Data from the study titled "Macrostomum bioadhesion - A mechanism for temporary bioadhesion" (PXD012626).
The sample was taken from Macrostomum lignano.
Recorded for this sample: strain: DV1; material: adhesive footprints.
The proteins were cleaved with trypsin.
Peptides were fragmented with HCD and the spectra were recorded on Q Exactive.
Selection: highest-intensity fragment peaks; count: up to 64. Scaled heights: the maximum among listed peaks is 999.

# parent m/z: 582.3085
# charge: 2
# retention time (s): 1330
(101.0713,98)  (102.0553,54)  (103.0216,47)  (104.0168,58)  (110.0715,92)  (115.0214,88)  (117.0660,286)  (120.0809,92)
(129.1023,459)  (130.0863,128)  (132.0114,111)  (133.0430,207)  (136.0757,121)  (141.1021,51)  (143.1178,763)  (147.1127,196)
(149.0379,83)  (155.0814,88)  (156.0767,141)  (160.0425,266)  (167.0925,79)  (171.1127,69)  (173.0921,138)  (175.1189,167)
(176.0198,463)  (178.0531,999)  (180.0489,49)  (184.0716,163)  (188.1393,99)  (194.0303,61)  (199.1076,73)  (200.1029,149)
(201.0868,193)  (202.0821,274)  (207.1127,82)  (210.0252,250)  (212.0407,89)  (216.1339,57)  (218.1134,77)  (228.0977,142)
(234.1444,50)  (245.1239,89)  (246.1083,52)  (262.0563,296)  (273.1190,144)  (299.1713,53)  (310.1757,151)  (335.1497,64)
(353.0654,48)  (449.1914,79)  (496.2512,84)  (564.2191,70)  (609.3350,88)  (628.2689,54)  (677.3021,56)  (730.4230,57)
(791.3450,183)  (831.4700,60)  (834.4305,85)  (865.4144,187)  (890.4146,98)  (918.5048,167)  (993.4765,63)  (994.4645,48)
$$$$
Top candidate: [+57.0215]-STSTGHLIYK (likely, 70%)
Observed mass: 1162.602 Da
Fragment assignments: 147.1127 [y1+] | 310.1757 [y2+] | 730.4230 [y6+] | 831.4700 [y7+] | 918.5048 [y8+] | 246.1083 [b2+] | 628.2689 [b6+] | 129.1023 [y1-H2O+] | 130.0863 [y1-NH3+] | 228.0977 [b2-H2O+] | 117.0660 [a1+] | 218.1134 [a2+] | 110.0715 [imm H] | 136.0757 [imm Y]